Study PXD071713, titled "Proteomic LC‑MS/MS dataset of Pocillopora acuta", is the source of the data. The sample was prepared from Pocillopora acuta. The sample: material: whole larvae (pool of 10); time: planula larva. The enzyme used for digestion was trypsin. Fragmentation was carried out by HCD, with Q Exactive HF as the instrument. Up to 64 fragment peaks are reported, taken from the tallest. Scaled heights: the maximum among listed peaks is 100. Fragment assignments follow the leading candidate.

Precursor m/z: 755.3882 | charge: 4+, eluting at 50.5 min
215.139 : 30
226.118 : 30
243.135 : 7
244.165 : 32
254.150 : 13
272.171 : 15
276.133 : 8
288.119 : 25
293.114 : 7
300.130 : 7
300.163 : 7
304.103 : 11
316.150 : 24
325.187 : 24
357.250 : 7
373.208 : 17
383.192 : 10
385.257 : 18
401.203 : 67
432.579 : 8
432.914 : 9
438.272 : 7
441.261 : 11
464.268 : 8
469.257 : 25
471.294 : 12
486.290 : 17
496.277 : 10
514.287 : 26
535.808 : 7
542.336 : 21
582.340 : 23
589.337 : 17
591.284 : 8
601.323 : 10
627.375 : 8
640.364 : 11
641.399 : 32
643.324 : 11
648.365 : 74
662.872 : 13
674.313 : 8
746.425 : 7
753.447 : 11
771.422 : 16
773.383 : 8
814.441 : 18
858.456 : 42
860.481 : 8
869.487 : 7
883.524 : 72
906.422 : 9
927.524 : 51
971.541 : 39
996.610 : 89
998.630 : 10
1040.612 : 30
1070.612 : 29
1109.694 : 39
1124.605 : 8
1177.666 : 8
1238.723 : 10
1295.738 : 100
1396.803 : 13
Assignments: {"y4": 464.268, "y5": 601.323, "y7": 771.422, "y8": 858.456, "y9": 971.541, "y10": 1070.612, "y10²⁺": 535.808, "y12": 1295.738, "y12²⁺": 648.365, "y12³⁺": 432.579, "b3": 316.150, "b5": 591.284, "b8": 906.422, "b6-H2O": 674.313, "b7-H2O": 773.383, "GQN internal": 300.130, "NIP internal": 325.187, "IPQV internal": 438.272, "LHAF internal": 469.257, "y12³⁺ M+1": 432.914}
Candidate: SDIFQTVDLYEGQNIPQVISGLHAFAR
Confidence: strong, 90%
Modifications: none | Calculated monoisotopic mass: 3017.5247 Da | Mass error: -0.3 ppm | Explained intensity: 34% | Bond coverage: 10 of 26 | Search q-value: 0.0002 | Source protein: Transgelin (PMEA_00009078, A0AAU9WPK0) | Residues: 115-141 | Observed mass: 3017.524 Da | Order taken from the database: S1-I3, F4-Q5, T6-D8, L9-I15, P16-Q17, G21-L22, A24-R27
Another precursor seems to contribute: ITGEILEIVANLPK [z=2] - b2 215.139, y2 244.165, y3 357.250, b4 401.203, y4 471.294, b5 514.287, b6 627.375, y6 641.399, y8 883.524, y9 996.610, y10 1109.694, y13 1396.803